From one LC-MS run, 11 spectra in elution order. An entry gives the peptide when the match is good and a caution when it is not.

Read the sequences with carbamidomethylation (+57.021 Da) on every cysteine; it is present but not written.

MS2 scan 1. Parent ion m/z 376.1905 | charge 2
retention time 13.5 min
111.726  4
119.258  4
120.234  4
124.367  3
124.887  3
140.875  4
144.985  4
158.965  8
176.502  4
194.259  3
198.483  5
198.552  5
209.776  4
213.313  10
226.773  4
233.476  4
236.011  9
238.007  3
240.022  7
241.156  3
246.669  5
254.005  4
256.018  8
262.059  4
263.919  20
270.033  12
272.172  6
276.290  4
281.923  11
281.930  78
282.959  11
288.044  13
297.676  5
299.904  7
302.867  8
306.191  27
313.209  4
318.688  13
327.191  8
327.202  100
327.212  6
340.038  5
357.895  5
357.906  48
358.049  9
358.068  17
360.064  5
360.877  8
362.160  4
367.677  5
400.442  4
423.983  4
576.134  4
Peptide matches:
1) SASSFPR	weak
Fragment annotation: 272.172 (y(2) +PR); 367.677 (precursor-NH3²⁺)

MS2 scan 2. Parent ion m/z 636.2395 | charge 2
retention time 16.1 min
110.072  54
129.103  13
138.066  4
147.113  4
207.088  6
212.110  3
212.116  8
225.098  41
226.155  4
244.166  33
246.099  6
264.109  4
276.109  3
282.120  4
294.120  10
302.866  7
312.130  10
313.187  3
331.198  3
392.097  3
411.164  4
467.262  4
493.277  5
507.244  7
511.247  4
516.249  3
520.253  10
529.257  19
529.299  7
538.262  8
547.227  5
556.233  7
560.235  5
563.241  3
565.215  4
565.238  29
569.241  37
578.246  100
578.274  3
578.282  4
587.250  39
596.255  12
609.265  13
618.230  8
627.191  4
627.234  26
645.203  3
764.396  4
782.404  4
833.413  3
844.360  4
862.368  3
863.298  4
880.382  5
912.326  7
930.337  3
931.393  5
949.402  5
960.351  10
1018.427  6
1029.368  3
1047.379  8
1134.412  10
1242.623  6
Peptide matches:
1) HSSPSS[Phospho]PTS[Phospho]PK	weak
2) HSS[Phospho]PSSPTS[Phospho]PK	very weak
3) HSSPS[Phospho]SPTS[Phospho]PK	very weak
Fragment annotation, assuming the first: 147.113 (y(1) +K); 244.166 (y(2) +P); 411.164 (y(3) +S[Phospho]); 609.265 (y(5) +PT); 863.298 (y(7) +SS[Phospho]); 960.351 (y(8) +P); 1047.379 (y(9) +S); 1134.412 (y(10) +S); 225.098 (b(2) +HS); 312.130 (b(3) +S); 129.103 (y(1)-H2O); 226.155 (y(2)-H2O); 313.187 (y(3)-H3PO4); 862.368 (y(8)-H3PO4); 949.402 (y(9)-H3PO4); 1029.368 (y(9)-H2O); 207.088 (b(2)-H2O); 294.120 (b(3)-H2O); 565.238 (b(6)-H3PO4); 645.203 (b(6)-H2O); 930.337 (b(9)-H3PO4); 587.250 (precursor-H3PO4²⁺); 627.234 (precursor-H2O²⁺); 110.072 (imm. H)

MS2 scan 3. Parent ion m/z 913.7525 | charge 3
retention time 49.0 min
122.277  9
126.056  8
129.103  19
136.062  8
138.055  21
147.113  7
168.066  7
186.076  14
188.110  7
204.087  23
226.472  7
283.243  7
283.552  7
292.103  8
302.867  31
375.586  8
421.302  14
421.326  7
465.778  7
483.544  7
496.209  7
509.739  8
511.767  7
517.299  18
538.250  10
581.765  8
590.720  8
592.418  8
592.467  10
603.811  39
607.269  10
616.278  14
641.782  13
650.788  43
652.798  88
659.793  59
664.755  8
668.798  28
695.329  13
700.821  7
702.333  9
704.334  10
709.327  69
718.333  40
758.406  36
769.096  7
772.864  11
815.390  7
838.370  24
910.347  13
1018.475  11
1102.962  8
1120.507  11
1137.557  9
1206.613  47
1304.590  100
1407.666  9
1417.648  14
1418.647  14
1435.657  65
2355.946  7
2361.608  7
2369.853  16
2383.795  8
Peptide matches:
1) GSHVHSGPTSAGSSSVPSPGQPGS[Phospho]PSVSK	strong
Mods: phosphorylation on S24; Molecular formula: C110H176N35O45P; Stretches of unproven order: G1-A11, P17-S18, P19-Q21, P22-S24, P25-S28
Fragment annotation: 147.113 (y(1) +K); 517.299 (y(5)); 838.370 (y(8) +PGS[Phospho]); 1120.507 (y(11) +PGQ); 1304.590 (y(13) +PS); 652.798 (y(13)²⁺); 702.333 (y(14)²⁺ +V); 1018.475 (b(11)); 509.739 (b(11)²⁺); 538.250 (b(12)²⁺ +G); 581.765 (b(13)²⁺ +S); 668.798 (b(15)²⁺ +SS); 1435.657 (b(16) +V); 718.333 (b(16)²⁺); 129.103 (y(1)-H2O); 511.767 (y(11)-H3PO4²⁺); 1206.613 (y(13)-H3PO4); 603.811 (y(13)-H3PO4²⁺); 616.278 (b(14)-H2O²⁺); 659.793 (b(15)-H2O²⁺); 1417.648 (b(16)-H2O); 709.327 (b(16)-H2O²⁺); 1407.666 (a(16)); 1418.647 (b(16)-H2O M+1)

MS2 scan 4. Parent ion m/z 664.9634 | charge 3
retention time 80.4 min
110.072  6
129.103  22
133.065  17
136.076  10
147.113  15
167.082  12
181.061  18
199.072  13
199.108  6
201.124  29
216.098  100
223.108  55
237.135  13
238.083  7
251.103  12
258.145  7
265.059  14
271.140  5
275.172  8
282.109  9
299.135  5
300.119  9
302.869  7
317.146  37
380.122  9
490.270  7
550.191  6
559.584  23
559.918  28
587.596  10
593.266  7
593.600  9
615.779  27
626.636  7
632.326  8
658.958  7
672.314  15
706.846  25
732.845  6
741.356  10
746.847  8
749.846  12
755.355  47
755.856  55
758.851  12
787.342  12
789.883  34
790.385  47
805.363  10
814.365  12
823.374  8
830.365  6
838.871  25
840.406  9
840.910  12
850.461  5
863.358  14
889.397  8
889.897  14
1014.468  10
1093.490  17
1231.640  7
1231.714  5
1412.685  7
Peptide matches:
1) SQTPS[Phospho]PSTLNIDHMEQK	very strong
Mods: phosphorylation on S5; Molecular formula: C79H130N23O33PS; Stretches of unproven order: S1-Q2, P4-S5, P6-L9, N10-I11, H13-E15
Fragment annotation: 147.113 (y(1) +K); 275.172 (y(2) +Q); 672.314 (y(5) +HME); 787.342 (y(6) +D); 1014.468 (y(8) +NI); 1412.685 (y(12)); 706.846 (y(12)²⁺); 838.871 (y(14)²⁺ +PS[Phospho]); 559.584 (y(14)³⁺); 889.397 (y(15)²⁺ +T); 593.266 (y(15)³⁺); 216.098 (b(2) +SQ); 317.146 (b(3) +T); 129.103 (y(1)-H2O); 258.145 (y(2)-NH3); 741.356 (y(13)-H3PO4²⁺); 789.883 (y(14)-H3PO4²⁺); 830.365 (y(14)-NH3²⁺); 840.406 (y(15)-H3PO4²⁺); 199.072 (b(2)-NH3); 299.135 (b(3)-H2O); 300.119 (b(3)-NH3); 658.958 (precursor-H2O³⁺); 550.191 (internal-PS[Phospho]PST); 110.072 (imm. H); 559.918 (y(14)³⁺ M+1); 593.600 (y(15)³⁺ M+1); 790.385 (y(14)-H3PO4²⁺ M+1); 840.910 (y(15)-H3PO4²⁺ M+1); 889.897 (y(15)²⁺ M+1)

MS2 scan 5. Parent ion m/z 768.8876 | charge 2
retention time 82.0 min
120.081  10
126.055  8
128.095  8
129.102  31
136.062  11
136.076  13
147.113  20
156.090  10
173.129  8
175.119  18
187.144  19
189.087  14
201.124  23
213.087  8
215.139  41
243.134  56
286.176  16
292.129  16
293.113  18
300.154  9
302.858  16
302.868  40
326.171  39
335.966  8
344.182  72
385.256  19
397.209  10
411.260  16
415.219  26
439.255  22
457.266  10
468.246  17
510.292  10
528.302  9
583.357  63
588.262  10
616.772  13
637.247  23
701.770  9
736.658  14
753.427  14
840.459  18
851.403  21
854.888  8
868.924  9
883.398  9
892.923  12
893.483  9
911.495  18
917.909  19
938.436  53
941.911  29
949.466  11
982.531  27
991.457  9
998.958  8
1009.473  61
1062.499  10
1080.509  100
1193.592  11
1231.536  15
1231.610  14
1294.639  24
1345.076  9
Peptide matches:
1) IETIAASST[Phospho]PTPIR	moderate
2) IETIAASS[Phospho]TPTPIR	very weak
Fragment annotation, assuming the first: 175.119 (y(1) +R); 385.256 (y(3) +PI); 583.357 (y(5) +PT); 851.403 (y(7) +ST[Phospho]); 938.436 (y(8) +S); 1009.473 (y(9) +A); 1080.509 (y(10) +A); 1193.592 (y(11) +I); 1294.639 (y(12) +T); 243.134 (b(2) +IE); 344.182 (b(3) +T); 457.266 (b(4) +I); 528.302 (b(5) +A); 753.427 (y(7)-H3PO4); 840.459 (y(8)-H3PO4); 911.495 (y(9)-H3PO4); 991.457 (y(9)-H2O); 982.531 (y(10)-H3PO4); 1062.499 (y(10)-H2O); 326.171 (b(3)-H2O); 439.255 (b(4)-H2O); 510.292 (b(5)-H2O); 215.139 (a(2)); 286.176 (internal-TIA); 415.219 (internal-ETIA)

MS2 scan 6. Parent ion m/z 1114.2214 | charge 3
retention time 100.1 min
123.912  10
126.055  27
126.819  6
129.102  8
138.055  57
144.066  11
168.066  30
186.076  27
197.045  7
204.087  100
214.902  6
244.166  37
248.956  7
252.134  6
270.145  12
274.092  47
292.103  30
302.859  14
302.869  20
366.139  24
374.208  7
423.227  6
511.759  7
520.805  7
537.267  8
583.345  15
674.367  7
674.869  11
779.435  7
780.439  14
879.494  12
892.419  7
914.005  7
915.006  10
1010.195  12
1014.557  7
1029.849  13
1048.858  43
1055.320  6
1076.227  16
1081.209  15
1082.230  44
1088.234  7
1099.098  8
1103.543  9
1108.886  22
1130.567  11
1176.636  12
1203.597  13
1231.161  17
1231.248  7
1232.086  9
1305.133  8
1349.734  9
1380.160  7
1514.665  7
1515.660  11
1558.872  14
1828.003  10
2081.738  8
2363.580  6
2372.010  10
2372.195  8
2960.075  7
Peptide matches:
1) TPGPPSAQSS[Phospho]PIDAQPATPLPQKDPAQPLEPK	weak
2) TPGPPSAQS[Phospho]SPIDAQPATPLPQKDPAQPLEPK	very weak
3) T[Phospho]PGPPSAQSSPIDAQPATPLPQKDPAQPLEPK	very weak
Fragment annotation, assuming the first: 244.166 (y(2) +PK); 583.345 (y(5) +PLE); 879.494 (y(8) +PAQ); 674.367 (y(12)²⁺); 779.435 (y(14)²⁺ +PL); 914.005 (y(17)²⁺ +PAT); 537.267 (b(6)); 1514.665 (b(15)); 129.102 (y(1)-H2O); 892.419 (b(10)-H3PO4); 674.869 (y(12)²⁺ M+1); 1515.660 (b(15) M+1)

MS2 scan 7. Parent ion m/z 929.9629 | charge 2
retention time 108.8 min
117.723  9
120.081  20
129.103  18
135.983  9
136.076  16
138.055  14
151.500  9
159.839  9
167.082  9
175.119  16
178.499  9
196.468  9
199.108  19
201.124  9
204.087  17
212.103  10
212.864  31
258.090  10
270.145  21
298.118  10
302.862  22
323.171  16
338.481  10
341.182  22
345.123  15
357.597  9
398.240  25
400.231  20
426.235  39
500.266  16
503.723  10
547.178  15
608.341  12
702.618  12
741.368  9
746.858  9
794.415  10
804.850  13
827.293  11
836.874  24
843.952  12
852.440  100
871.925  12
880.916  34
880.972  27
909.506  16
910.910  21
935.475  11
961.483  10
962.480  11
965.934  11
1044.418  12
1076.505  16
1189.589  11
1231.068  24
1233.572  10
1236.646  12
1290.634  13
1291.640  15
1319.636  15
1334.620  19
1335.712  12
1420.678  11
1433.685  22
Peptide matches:
1) TPNIVTTVT[Phospho]PPGTPPMR	strong
2) TPNIVTT[Phospho]VTPPGTPPMR	very weak
Mods: phosphorylation on T9; Molecular formula: C78H132N21O27PS; Stretches of unproven order: T1-P2, N3-I4, T7-T9, P10-T13, P14-M16
Fragment annotation, assuming the first: 175.119 (y(1) +R); 500.266 (y(4) +PPM); 852.440 (y(8)); 1233.572 (y(11) +TVT[Phospho]); 1334.620 (y(12) +T); 1433.685 (y(13) +V); 199.108 (b(2) +TP); 426.235 (b(4) +NI); 935.475 (y(9)-H3PO4); 1236.646 (y(12)-H3PO4); 1335.712 (y(13)-H3PO4); 608.341 (b(6)-H2O); 909.506 (b(9)-H3PO4); 398.240 (a(4)); 880.972 (precursor-H3PO4²⁺)

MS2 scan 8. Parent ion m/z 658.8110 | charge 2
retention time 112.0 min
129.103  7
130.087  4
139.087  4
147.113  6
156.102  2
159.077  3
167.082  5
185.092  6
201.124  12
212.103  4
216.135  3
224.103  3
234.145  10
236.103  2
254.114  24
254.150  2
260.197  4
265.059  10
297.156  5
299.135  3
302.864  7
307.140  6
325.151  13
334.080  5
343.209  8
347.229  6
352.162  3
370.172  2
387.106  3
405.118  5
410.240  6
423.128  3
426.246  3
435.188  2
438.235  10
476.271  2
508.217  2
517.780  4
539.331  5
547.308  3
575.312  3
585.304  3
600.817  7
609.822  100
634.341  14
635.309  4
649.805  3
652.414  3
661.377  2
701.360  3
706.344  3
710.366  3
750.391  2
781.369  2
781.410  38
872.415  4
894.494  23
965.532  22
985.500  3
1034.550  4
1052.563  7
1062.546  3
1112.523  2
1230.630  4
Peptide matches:
1) S[Phospho]PSAIFSAELSK	very strong
Mods: phosphorylation on S1; Molecular formula: C55H90N13O22P; Stretches of unproven order: none
Fragment annotation: 147.113 (y(1) +K); 234.145 (y(2) +S); 347.229 (y(3) +L); 476.271 (y(4) +E); 547.308 (y(5) +A); 634.341 (y(6) +S); 781.410 (y(7) +F); 894.494 (y(8) +I); 965.532 (y(9) +A); 1052.563 (y(10) +S); 575.312 (y(11)²⁺ +P); 265.059 (b(2) +S[Phospho]P); 423.128 (b(4) +SA); 129.103 (y(1)-H2O); 130.087 (y(1)-NH3); 216.135 (y(2)-H2O); 1034.550 (y(10)-H2O); 517.780 (y(10)-H2O²⁺); 167.082 (b(2)-H3PO4); 254.114 (b(3)-H3PO4); 334.080 (b(3)-H2O); 325.151 (b(4)-H3PO4); 405.118 (b(4)-H2O); 438.235 (b(5)-H3PO4); 585.304 (b(6)-H3PO4); 872.415 (b(9)-H3PO4); 985.500 (b(10)-H3PO4); 609.822 (precursor-H3PO4²⁺); 649.805 (precursor-H2O²⁺); 159.077 (internal-SA); 185.092 (internal-PS); 201.124 (internal-LS); 435.188 (internal-FSAE)

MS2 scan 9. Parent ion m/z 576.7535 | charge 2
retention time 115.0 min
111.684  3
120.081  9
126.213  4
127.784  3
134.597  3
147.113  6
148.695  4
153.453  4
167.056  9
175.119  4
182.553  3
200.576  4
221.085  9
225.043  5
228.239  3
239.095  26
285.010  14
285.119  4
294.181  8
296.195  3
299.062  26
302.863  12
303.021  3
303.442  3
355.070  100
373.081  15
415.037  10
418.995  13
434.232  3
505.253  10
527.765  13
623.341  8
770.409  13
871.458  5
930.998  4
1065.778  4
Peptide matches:
1) NS[Phospho]TFSEIFK	very strong
Mods: phosphorylation on S2; Molecular formula: C49H74N11O19P; Stretches of unproven order: N1-S2, S5-I7
Fragment annotation: 147.113 (y(1) +K); 294.181 (y(2) +F); 623.341 (y(5) +SEI); 770.409 (y(6) +F); 871.458 (y(7) +T); 285.119 (b(3)-H3PO4); 527.765 (precursor-H3PO4²⁺); 120.081 (imm. F)

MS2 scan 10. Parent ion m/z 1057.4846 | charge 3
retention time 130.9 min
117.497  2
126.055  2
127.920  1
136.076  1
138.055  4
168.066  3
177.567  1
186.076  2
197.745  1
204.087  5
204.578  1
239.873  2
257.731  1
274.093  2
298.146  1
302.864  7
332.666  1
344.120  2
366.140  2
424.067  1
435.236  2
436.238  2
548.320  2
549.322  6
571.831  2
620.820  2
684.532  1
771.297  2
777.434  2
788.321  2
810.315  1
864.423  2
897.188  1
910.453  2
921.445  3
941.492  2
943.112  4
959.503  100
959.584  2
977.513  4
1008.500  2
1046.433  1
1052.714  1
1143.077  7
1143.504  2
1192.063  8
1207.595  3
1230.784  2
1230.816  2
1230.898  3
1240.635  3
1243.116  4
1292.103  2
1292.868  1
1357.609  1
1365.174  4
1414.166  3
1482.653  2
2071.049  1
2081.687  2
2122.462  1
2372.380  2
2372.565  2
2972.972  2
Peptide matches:
1) DGGNPFAEPSELDNPFQDPAVIQHRPS[Phospho]R	strong
Mods: phosphorylation on S27; Molecular formula: C134H201N40O48P; Stretches of unproven order: D1-N4, P5-F6, A7-E8, P9-D13, P15-D18, P19-R28
Fragment annotation: 1240.635 (y(10)); 620.820 (y(10)²⁺); 864.423 (y(14)²⁺); 921.445 (y(15)²⁺ +N); 1192.063 (y(20)²⁺); 1292.103 (y(22)²⁺ +AE); 1414.166 (y(24)²⁺ +PF); 344.120 (b(4)); 788.321 (b(8)); 571.831 (y(10)-H3PO4²⁺); 1143.077 (y(20)-H3PO4²⁺); 1207.595 (y(21)-H3PO4²⁺); 1243.116 (y(22)-H3PO4²⁺); 1365.174 (y(24)-H3PO4²⁺); 771.297 (b(8)-NH3)

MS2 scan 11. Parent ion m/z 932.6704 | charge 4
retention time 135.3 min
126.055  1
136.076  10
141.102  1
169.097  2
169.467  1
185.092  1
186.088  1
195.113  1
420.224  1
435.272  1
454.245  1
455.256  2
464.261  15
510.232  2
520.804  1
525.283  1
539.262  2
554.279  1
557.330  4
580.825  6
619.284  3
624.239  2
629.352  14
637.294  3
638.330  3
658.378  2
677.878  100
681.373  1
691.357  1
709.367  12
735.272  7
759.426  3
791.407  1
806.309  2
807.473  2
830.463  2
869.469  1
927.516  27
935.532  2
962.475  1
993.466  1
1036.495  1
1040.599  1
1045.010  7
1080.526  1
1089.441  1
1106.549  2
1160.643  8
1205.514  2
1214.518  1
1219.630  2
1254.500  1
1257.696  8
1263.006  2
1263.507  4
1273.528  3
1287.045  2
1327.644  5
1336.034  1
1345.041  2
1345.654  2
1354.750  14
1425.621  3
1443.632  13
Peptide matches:
1) GHDLSPLASDILTNTS[Phospho]GSM[Oxidation]DEGDDYLPATTPALEK	very weak
2) GHDLSPLASDILTNTSGS[Phospho]M[Oxidation]DEGDDYLPATTPALEK	very weak
3) GHDLSPLASDILTNT[Phospho]SGSM[Oxidation]DEGDDYLPATTPALEK	very weak
4) GHDLSPLASDILT[Phospho]NTSGSM[Oxidation]DEGDDYLPATTPALEK	very weak
Fragment annotation, assuming the first: 557.330 (y(5)); 658.378 (y(6) +T); 759.426 (y(7) +T); 830.463 (y(8) +A); 927.516 (y(9) +P); 464.261 (y(9)²⁺); 1040.599 (y(10) +L); 520.804 (y(10)²⁺); 1425.621 (y(26)²⁺); 510.232 (b(5)); 791.407 (b(8) +PLA); 993.466 (b(10) +SD); 1106.549 (b(11) +I); 1219.630 (b(12) +L); 1263.006 (b(24)²⁺); 455.256 (y(9)-H2O²⁺); 1254.500 (b(24)-NH3²⁺); 1336.034 (b(25)-NH3²⁺); 136.076 (imm. Y); 1263.507 (b(24)²⁺ M+1)

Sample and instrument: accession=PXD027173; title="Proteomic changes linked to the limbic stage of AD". In terms of species, the sample is from Homo sapiens. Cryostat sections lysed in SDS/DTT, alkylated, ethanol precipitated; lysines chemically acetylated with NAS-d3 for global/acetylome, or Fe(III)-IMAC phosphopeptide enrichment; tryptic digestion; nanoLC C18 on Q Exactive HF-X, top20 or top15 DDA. Experimental condition: material: brain tissue, entorhinal cortex; clinical group: Alzheimer's disease (Braak stage III-IV); extract: Fe(III)-IMAC phosphopeptide enrichment. Protein cleavage by trypsin. Fragmentation method: HCD.